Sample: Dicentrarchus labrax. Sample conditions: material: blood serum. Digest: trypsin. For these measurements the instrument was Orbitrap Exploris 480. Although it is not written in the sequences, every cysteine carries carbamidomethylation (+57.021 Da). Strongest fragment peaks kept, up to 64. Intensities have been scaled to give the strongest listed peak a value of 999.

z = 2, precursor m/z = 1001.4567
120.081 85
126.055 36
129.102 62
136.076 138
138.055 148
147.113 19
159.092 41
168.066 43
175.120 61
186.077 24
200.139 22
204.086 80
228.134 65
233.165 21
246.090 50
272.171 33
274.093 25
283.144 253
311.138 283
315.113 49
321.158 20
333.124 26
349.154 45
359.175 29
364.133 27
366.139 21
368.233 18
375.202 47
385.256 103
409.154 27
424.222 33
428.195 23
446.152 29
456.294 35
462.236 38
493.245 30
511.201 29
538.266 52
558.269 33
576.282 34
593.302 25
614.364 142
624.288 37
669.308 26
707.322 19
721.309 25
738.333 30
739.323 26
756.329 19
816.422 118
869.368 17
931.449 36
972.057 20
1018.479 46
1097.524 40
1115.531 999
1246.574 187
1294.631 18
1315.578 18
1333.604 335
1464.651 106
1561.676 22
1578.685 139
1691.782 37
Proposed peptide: YFINMSMPSDSDSAAPLR
How sure: 0.99
Chemical formula: C86H132N22O29S2
Theoretical neutral mass: 2000.8972 Da
Mass error: +0.8 ppm
Share of listed intensity explained: 78%
Bond coverage: 13 of 17
Protein's organism: Dicentrarchus labrax
Measured neutral mass: 2000.899 Da
Peak annotations:
120.081 Imm-F
136.076 Imm-Y
175.120 y1
200.139 IN-CO internal
228.134 IN internal
246.090 NM internal
283.144 a2
311.138 b2
315.113 NMS-H2O internal
333.124 NMS internal
359.175 INM internal
368.233 y3-NH3
375.202 FIN internal
385.256 y3
424.222 b3
456.294 y4
538.266 b4
558.269 y11++
614.364 y6
669.308 b5
738.333 b6-H2O
816.422 y8
869.368 b7-H2O
931.449 y9
1018.479 y10
1097.524 y11-H2O
1115.531 y11
1246.574 y12
1333.604 y13
1464.651 y14
1561.676 y15-NH3
1578.685 y15
1691.782 y16